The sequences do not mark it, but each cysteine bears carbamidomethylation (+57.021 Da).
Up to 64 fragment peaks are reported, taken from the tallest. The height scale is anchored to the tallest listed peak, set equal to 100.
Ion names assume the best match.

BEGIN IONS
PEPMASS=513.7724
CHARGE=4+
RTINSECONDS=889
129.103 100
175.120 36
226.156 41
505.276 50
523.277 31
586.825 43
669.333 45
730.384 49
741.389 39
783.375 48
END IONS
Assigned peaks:
175.120	y1
226.156	PK internal
505.276	y5
586.825	y11++
669.333	b7
730.384	y7
783.375	b8
Sequences that fit: {"ARAPSGENPKEGKPQAGTTR": "90%"}
Monoisotopic mass: 2051.0508 Da
Mass error: +4.7 ppm
Share of listed intensity explained: 65%
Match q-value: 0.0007
Species: Equus caballus
Observed mass: 2051.060 Da
Order taken from the database: A1-E7, K10-K13, P14-Q15, A16-T19

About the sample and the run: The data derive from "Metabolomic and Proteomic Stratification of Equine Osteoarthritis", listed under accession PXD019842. The analysed material came from Equus caballus. The sample: material: synovial fluid; extract: native (no depletion). Peptides were produced with trypsin as the protease. Instrument used: Q Exactive.